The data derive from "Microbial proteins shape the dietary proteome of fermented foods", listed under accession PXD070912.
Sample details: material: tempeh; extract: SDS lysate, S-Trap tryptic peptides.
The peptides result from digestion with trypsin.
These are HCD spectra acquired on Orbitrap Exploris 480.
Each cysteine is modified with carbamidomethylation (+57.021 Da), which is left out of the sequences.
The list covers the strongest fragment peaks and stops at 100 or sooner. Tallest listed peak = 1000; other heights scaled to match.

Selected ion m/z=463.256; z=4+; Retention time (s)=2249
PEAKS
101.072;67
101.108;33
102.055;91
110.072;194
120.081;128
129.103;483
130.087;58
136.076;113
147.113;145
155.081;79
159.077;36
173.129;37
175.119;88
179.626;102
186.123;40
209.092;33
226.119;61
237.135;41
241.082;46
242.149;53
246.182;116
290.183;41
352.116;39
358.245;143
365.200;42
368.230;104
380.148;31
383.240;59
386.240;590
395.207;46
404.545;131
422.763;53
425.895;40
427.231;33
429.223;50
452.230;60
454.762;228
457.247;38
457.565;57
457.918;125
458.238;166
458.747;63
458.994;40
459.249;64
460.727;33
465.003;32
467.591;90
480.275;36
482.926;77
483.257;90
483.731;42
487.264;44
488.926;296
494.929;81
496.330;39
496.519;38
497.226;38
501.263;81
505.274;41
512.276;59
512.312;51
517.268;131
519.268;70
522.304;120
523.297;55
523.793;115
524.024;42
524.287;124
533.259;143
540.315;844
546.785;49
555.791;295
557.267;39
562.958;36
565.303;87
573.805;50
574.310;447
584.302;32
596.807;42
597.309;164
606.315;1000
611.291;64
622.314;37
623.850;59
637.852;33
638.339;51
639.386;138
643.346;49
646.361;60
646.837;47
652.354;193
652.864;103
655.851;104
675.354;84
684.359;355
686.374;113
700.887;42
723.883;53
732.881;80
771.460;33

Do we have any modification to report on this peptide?
Yes, it has oxidation on M12.

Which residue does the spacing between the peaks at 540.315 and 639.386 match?
The step is 99.071; valine (V) has residue mass 99.068 and matches it.

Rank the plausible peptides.
  KGSIPGVTSDHM(+15.99)KLHVK	0.99

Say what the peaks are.
606.315 → y(10)^2
540.315 → b(6)
386.240 → b(4)
129.103 → y(1)-18
684.359 → y(12)^2
488.926 → y(13)^3
555.791 → y(9)^2
454.762 → y(7)^2
110.072 → imm(H)
597.309 → y(10)-18^2
147.113 → y(1)
358.245 → a(4)
639.386 → b(7)
404.545 → y(10)^3
522.304 → b(6)-18
246.182 → y(2)
523.793 → y(9)-64^2
655.851 → y(11)^2
368.230 → b(4)-18
675.354 → y(12)-18^2
732.881 → y(13)^2
155.081 → int PG
459.249 → prec-17^4 isotope
452.230 → b(13)^3
383.240 → y(3)
623.850 → y(11)-64^2
512.276 → y(8)^2
130.087 → y(1)-17
242.149 → b(5)^2
422.763 → y(7)-64^2
723.883 → y(13)-18^2
546.785 → y(9)-18^2
646.837 → y(11)-18^2
700.887 → y(13)-64^2
237.135 → int HV
458.994 → prec-17^4
186.123 → b(2)
496.330 → y(4)
480.275 → y(8)-64^2
771.460 → y(6)
101.108 → a(1)

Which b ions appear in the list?
b2, b4, b5, b6, b7 and b13.

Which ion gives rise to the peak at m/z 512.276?
m/z 512.276, ion y(8)^2, the last 8 residues (DHMKLHVK), charge 2+.

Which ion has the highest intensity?
The ion y(10)^2 gives the peak at m/z 606.315; it corresponds to the last 10 residues (TSDHMKLHVK), charge 2+.